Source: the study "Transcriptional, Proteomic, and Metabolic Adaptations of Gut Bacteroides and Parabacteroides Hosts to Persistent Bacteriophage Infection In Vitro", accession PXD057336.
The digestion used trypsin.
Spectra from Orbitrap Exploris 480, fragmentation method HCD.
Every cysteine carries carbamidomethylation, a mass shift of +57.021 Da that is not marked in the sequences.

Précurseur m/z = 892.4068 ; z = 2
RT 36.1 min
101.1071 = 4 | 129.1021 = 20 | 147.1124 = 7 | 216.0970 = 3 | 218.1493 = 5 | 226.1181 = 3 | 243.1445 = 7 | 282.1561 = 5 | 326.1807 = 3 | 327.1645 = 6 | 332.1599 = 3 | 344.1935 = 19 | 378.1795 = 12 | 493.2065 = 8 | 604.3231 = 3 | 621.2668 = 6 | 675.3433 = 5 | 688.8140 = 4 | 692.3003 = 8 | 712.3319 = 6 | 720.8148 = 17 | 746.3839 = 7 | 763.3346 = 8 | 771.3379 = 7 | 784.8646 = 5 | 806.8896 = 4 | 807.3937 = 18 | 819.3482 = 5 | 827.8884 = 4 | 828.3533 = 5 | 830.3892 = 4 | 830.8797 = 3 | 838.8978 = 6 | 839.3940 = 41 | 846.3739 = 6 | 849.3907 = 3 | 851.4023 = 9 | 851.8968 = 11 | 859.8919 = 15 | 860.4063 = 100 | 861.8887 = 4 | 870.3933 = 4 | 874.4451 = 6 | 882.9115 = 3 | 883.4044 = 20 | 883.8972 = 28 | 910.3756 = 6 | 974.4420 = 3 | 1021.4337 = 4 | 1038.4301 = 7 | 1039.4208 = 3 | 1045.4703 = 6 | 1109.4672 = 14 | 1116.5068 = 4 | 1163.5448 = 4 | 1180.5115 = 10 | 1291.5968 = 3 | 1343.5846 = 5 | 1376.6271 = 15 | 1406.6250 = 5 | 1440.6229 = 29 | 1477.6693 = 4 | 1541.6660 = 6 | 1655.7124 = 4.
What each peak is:
147.1124: y1 +K
218.1493: y2 +A
378.1795: y3 +C
493.2065: y4 +D
621.2668: y5 +Q
692.3003: y6 +A
763.3346: y7 +A
910.3756: y8 +M(ox)
1038.4301: y9 +Q
1109.4672: y10 +A
1180.5115: y11 +A
1440.6229: y13 +PY
720.8148: y13++
1541.6660: y14 +T
771.3379: y14++
1655.7124: y15 +N
828.3533: y15++
243.1445: b2 +KN
344.1935: b3 +T
675.3433: b6 +PYA
746.3839: b7 +A
874.4451: b8 +Q
1163.5448: b11 +M(ox)AA
1291.5968: b12 +Q
1406.6250: b13 +D
819.3482: b15++ +CA
129.1021: y1-H2O
846.3739: y8-CH4SO
1045.4703: y10-CH4SO
1116.5068: y11-CH4SO
1376.6271: y13-CH4SO
688.8140: y13-CH4SO++
1477.6693: y14-CH4SO
226.1181: b2-NH3
326.1807: b3-H2O
327.1645: b3-NH3
101.1071: a1
860.4063: precursor-CH4SO++
883.4044: precursor-H2O++
883.8972: precursor-NH3++
216.0970: NT internal
332.1599: PYA internal
Suggested sequence: KNTPYAAQM(ox)AAQDCAK
Est. probability: 99%
Monoisotopic mass: 1782.8029 Da
Backbone bonds with an ion: 14 of 15
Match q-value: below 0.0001
Precursor neutral mass: 1782.799 Da